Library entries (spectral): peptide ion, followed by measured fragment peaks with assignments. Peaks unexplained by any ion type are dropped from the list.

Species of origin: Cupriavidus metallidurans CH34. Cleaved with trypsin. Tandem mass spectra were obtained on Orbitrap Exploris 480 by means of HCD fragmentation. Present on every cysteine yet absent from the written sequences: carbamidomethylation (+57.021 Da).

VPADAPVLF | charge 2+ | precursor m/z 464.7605
120.0806 999 immonium F
166.0865 442 y1
279.1726 217 y2
452.2170 217 PADAP internal
454.2292 217 b5
551.2847 164 b6
Assignment confidence: almost certain, 99%